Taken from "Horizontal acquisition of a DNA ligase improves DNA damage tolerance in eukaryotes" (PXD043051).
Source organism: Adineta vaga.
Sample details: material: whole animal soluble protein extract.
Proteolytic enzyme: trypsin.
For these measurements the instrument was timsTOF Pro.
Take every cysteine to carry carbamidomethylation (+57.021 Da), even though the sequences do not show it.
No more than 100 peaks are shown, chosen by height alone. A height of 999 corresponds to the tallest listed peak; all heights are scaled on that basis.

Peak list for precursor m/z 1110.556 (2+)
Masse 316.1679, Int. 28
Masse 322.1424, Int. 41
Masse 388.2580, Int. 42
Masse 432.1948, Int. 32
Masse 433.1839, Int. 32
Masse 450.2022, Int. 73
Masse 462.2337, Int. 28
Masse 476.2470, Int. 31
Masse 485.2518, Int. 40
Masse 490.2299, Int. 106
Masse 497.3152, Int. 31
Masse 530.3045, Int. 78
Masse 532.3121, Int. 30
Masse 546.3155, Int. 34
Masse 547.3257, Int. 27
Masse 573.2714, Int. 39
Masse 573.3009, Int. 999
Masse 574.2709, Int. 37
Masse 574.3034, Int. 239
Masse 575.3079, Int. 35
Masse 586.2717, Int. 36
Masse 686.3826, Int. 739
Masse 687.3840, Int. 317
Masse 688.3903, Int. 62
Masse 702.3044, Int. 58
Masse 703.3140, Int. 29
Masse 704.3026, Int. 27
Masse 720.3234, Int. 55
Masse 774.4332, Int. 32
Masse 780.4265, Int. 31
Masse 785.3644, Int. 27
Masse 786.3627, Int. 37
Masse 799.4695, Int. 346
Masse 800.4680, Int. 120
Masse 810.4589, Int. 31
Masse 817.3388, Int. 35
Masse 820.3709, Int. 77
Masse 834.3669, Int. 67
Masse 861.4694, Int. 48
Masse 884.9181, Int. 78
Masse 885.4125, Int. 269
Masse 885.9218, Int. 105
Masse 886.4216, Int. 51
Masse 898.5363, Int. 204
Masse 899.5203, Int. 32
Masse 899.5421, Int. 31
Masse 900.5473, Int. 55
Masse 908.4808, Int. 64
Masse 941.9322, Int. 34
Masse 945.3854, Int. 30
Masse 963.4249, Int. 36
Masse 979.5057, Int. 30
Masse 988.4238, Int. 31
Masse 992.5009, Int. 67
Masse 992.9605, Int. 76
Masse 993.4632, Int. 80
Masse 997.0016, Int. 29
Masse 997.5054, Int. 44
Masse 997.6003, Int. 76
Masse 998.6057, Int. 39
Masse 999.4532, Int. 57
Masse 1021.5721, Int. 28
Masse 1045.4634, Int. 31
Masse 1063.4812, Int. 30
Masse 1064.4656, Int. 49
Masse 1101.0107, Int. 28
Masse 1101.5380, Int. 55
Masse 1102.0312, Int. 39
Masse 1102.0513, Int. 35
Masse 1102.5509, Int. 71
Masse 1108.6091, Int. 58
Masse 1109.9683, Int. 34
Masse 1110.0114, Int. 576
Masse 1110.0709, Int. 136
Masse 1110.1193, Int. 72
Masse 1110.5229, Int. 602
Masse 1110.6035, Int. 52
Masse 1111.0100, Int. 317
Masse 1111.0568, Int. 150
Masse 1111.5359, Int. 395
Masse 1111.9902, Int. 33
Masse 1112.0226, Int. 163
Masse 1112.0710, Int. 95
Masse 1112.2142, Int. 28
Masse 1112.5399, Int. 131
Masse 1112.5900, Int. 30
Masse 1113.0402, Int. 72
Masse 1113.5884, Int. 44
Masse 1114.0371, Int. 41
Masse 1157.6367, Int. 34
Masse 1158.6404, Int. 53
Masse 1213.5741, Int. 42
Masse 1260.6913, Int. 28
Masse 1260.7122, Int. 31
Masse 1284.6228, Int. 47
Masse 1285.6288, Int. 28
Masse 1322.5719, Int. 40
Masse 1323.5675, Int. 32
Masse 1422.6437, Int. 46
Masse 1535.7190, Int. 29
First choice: DFNLTENQTCVVILPDSVR [firm, 99%]
Modifications: only the fixed ones; Calculated monoisotopic mass: 2219.0892 Da; Bonds covered: 11 of 18; Precursor neutral mass: 2219.097 Da
Ion assignments: 573.3009 is y5; 686.3826 is y6; 799.4695 is y7; 687.3840 is y6 isotope; 574.3034 is y5 isotope; 898.5363 is y8; 800.4680 is y7 isotope; 490.2299 is b4; 997.6003 is y9; 834.3669 is b7; 688.3903 is y6 2nd isotope; 702.3044 is b6-H2O; 1101.5380 is precursor-H2O 2+; 720.3234 is b6; 1322.5719 is b11; 998.6057 is y9 isotope; 573.2714 is b5-H2O; 1102.0312 is precursor-H2O 2+ isotope; 575.3079 is y5 2nd isotope; 817.3388 is b7-NH3; 1157.6367 is y10; 1323.5675 is b11 isotope; 899.5421 is y8 isotope; 1045.4634 is b9-H2O; 476.2470 is y4; 979.5057 is y17 2+; 1063.4812 is b9; 703.3140 is b6-H2O isotope; 462.2337 is a4
Probably co-isolated: NIWADNADVISLQYAGTGALK, 2+, precursor 1110.57. Ions: 388.2580 is y4; 485.2518 is b4; 780.4265 is y8; 785.3644 is b7; 908.4808 is y9; 999.4532 is b9; 1021.5721 is y10; 1112.5399 is b10